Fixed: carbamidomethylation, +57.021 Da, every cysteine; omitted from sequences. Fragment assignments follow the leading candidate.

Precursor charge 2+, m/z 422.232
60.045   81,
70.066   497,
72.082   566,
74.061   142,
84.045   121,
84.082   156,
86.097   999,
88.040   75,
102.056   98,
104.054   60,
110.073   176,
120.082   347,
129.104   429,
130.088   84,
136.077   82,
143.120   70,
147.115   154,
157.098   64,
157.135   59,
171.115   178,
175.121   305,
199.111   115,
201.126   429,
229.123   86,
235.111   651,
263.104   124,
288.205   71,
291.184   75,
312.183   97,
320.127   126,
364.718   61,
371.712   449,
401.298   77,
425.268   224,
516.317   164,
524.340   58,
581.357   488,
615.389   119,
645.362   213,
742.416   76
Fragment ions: 86.097 [imm. L/I], 235.111 [a2], 72.082 [imm. V], 581.357 [y5], 129.104 [int(GV-CO)], 120.082 [imm. F], 175.121 [y1], 425.268 [y3], 110.073 [imm. H], 320.127 [b3], 263.104 [b2], 312.183 [y2], 88.040 [a1], 291.184 [y5++], 157.098 [int(GV)], 364.718 [y6++], 524.340 [y4]
Candidate peptides:
1. DFGVLHR	99%
Modified residues: none
Formula: C38H58N12O10
Calculated monoisotopic mass: 842.4399 Da
Matched intensity: 58%
Cleavages seen: 6 of 6
Specificity: one end was not made by the enzyme
Residues the ladder does not order: none

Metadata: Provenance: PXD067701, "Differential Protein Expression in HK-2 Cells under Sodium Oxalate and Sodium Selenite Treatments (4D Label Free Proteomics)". The sample originates from Homo sapiens. The sample: strain: HK-2; material: cells. Enzyme used for proteolysis: trypsin. The measurements used Q Exactive as the mass spectrometer and HCD for fragmentation.